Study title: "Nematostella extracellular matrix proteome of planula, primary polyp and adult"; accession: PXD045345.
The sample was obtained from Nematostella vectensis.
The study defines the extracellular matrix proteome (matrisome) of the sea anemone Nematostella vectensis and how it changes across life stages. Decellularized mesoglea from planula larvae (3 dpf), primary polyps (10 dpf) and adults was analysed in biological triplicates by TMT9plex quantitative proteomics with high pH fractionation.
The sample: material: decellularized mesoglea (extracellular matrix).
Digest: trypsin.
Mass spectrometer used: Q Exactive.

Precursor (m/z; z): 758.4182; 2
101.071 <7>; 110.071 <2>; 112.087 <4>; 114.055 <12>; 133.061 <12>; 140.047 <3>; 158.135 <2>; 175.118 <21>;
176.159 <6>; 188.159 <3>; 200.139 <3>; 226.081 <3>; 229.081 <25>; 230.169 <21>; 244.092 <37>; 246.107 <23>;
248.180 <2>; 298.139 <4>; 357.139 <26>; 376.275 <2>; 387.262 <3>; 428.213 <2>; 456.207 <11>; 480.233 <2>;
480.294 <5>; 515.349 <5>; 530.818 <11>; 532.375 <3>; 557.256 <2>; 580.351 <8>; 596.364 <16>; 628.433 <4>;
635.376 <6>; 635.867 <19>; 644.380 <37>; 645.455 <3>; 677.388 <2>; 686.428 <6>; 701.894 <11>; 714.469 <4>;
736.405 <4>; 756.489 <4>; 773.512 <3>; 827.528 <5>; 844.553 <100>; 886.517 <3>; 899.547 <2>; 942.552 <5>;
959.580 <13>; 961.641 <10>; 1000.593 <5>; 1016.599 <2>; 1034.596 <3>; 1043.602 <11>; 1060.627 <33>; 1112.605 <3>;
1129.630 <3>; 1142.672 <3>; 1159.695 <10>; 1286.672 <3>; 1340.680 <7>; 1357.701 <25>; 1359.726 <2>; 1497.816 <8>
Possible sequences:
- (+42.01)-ADQVTDAQIK(+229.16)R 0.99
Chemical formula: C61[13C]4H111N18[15N]O22
Calculated mass: 1514.8256 Da
Matched intensity: 72%
Bond coverage: 10 of 10
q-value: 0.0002
Protein: 40S ribosomal protein S15 (NEMVEDRAFT_v1g181408, A7RS93)
Position in protein: 2-12
Marked peaks: 101.071 = imm Q, 112.087 = imm R-NH3, 114.055 = b1, 175.118 = y1, 229.081 = b2, 230.169 = intact tag, 244.092 = internal DQ, 357.139 = b3, 428.213 = a4, 456.207 = b4, 480.294 = y6^2, 515.349 = y2-NH3, 530.818 = y7^2, 532.375 = y2, 557.256 = b5, 580.351 = y8^2, 628.433 = y3-NH3, 635.376 = y9-H2O^2, 635.867 = y9-NH3^2, 644.380 = y9^2, 645.455 = y3, 701.894 = y10^2, 756.489 = y4-NH3, 773.512 = y4, 827.528 = y5-NH3, 844.553 = y5, 942.552 = y6-NH3, 959.580 = y6, 1043.602 = y7-NH3, 1060.627 = y7, 1142.672 = y8-NH3, 1159.695 = y8